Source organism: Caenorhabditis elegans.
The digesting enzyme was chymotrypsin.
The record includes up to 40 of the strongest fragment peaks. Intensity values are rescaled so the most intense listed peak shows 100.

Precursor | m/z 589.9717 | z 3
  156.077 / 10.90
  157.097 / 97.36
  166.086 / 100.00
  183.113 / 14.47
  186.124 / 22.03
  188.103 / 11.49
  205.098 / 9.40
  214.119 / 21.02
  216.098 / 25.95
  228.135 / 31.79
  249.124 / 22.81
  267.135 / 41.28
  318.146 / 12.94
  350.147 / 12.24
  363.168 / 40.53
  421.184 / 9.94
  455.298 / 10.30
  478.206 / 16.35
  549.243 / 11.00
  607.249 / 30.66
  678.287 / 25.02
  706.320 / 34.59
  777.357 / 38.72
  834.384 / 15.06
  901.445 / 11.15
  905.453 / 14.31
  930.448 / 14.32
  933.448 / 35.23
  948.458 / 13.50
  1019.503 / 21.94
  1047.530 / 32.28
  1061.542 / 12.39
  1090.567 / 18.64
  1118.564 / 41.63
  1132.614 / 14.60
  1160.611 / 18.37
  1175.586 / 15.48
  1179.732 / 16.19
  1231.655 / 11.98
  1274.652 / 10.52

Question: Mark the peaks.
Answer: 166.086 -> y1 +F; 267.135 -> y2 +T; 157.097 -> b2 +GV; 228.135 -> b3 +A; 834.384 -> b8; 933.448 -> b9 +V; 1061.542 -> b10 +K; 1175.586 -> b11 +N; 1274.652 -> b12 +V; 249.124 -> y2-H2O; 363.168 -> y3-H2O; 905.453 -> a9; 186.124 -> NV-CO internal; 188.103 -> NT-CO internal; 214.119 -> NV internal; 216.098 -> NT internal; 350.147 -> PDH internal; 421.184 -> APDH internal; 455.298 -> KNVI internal; 478.206 -> PDHQ internal; 607.249 -> PDHQE internal; 706.320 -> PDHQEV internal

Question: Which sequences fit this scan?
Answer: GVAPDHQEVKNVINTF, probability 0.99